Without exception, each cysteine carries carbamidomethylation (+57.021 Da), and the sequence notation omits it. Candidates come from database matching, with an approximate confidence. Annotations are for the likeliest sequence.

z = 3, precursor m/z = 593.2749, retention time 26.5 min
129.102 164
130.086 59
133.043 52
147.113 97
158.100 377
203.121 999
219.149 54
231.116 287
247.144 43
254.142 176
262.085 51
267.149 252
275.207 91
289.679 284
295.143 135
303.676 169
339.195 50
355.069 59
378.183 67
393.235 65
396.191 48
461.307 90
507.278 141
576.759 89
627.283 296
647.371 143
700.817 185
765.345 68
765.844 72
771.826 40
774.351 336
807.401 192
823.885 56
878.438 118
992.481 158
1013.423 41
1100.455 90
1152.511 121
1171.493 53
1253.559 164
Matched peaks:
| m/z | ion |
|---|---|
| 129.102 | y1-H2O |
| 130.086 | y1-NH3 |
| 133.043 | Imm-C(cam) |
| 147.113 | y1 |
| 203.121 | a2 |
| 219.149 | internal-VF-CO |
| 231.116 | b2 |
| 247.144 | internal-VF |
| 262.085 | internal-TC |
| 267.149 | internal-FF-CO |
| 275.207 | y2 |
| 295.143 | internal-FF |
| 378.183 | b3 |
| 396.191 | internal-FFT |
| 461.307 | y4 |
| 576.759 | y10^2 |
| 627.283 | y11^2 |
| 647.371 | y6 |
| 700.817 | y12^2 |
| 765.345 | y13-H2O^2 |
| 765.844 | y13-NH3^2 |
| 774.351 | y13^2 |
| 807.401 | y7 |
| 823.885 | y14^2 |
| 878.438 | y8 |
| 992.481 | y9 |
| 1152.511 | y10 |
| 1253.559 | y11 |
Matches: {"MVFFTCNACGESVKK": 0.99}
Formula: C76H120N20O23S3; Theoretical neutral mass: 1776.7997 Da; Bond coverage: 12 of 14; Source protein: Cell growth-regulating nucleolar protein (LYAR, Q9NX58)

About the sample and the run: This sample is of Homo sapiens origin. Sample details: strain: HEK293T; material: cells. Proteins were cut into peptides with trypsin. Fragmentation: HCD.